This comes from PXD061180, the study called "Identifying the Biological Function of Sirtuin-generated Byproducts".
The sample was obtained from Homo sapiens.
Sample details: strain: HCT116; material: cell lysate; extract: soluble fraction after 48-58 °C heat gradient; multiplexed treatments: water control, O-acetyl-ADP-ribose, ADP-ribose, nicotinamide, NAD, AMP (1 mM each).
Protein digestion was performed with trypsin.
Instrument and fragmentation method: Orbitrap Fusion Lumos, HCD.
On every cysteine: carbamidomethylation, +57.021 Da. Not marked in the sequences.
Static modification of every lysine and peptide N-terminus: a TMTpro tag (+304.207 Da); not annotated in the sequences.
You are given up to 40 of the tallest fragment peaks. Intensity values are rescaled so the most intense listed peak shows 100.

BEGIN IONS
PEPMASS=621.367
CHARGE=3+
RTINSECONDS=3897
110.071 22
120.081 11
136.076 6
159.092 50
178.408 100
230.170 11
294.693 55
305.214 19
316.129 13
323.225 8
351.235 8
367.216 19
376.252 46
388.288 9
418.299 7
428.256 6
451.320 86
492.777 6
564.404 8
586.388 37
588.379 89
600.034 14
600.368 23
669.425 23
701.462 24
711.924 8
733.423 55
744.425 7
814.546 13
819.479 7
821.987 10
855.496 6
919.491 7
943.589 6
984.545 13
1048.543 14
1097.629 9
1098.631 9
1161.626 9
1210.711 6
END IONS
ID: APLM(+15.99)WELIHK - 0.99
PTMs: oxidation on M4
Elemental formula: C75[13C]14H142N16[15N]4O20S
Calculated monoisotopic mass: 1861.0781 Da
Matched intensity: 73%
Bond coverage: 8 of 9
Protein: 12S rRNA N(4)-cytidine methyltransferase METTL15 (METTL15, A6NJ78)
Species: Homo sapiens
Stretches of unproven order: P2-L3
Ion assignments:
451.320,y1
588.379,y2
294.693,y2(2+)
701.462,y3
351.235,y3(2+)
814.546,y4
943.589,y5
376.252,b1
586.388,b3
733.423,b4
1048.543,b6
1161.626,b7
669.425,b4-CH4SO
984.545,b6-CH4SO
1097.629,b7-CH4SO
1210.711,b8-CH4SO
600.034,p-CH4SO(3+)
316.129,int(WE)
110.071,immonium H
159.092,immonium W
305.214,intact tag
600.368,p-CH4SO(3+) 13C
1098.631,b7-CH4SO 13C